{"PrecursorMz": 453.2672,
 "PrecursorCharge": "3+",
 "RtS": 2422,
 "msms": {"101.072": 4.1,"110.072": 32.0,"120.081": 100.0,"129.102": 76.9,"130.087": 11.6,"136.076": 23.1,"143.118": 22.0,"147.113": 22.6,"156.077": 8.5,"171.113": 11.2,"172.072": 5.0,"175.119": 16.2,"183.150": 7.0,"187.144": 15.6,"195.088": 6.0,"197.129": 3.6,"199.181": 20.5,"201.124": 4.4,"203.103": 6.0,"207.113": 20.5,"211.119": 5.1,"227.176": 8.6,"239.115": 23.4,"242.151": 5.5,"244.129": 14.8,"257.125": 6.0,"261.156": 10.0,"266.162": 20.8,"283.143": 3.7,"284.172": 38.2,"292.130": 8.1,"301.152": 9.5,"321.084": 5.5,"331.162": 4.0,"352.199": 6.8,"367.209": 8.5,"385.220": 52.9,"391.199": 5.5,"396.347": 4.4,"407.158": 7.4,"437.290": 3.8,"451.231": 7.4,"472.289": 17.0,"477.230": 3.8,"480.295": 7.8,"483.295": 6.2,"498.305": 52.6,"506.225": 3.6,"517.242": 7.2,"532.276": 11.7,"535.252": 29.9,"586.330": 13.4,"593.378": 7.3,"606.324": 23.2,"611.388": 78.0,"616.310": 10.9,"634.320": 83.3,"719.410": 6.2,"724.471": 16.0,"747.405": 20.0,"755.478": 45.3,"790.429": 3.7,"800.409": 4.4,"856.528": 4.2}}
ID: KDSFGVILITHK (confidence 99%)
PTMs: none | Elemental formula: C63H104N16O17 | Share of listed intensity explained: 72% | Backbone bonds with an ion: 9 of 11 | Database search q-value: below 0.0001 | From protein: ABC transporter, ATP-binding protein (FUT82_03480, A0A0B7H0T4) | Protein positions: 202-213
Ions assigned: 120.081 immonium F; 634.320 b6; 611.388 y5; 129.102 y1-H2O; 385.220 y3; 498.305 y4; 284.172 y2; 110.072 immonium H; 535.252 b5; 239.115 internal TH; 606.324 a6; 147.113 y1; 266.162 y2-H2O; 199.181 internal IL-CO; 747.405 b7; 724.471 y6; 244.129 b2; 130.087 y1-NH3; 616.310 b6-H2O; 227.176 internal IL; 367.209 y3-H2O; 292.130 internal SFG; 480.295 y4-H2O; 407.158 internal DSFG; 593.378 y5-H2O; 517.242 b5-H2O; 352.199 internal ITH; 719.410 a7; 391.199 internal SFGV; 211.119 internal TH-CO; 331.162 b3

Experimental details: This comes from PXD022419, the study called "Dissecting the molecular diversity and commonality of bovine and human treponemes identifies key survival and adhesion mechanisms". Conditions of this sample: organism: Treponema phagedenis; material: cell pellet. The proteins underwent trypsin digestion. Run on Q Exactive.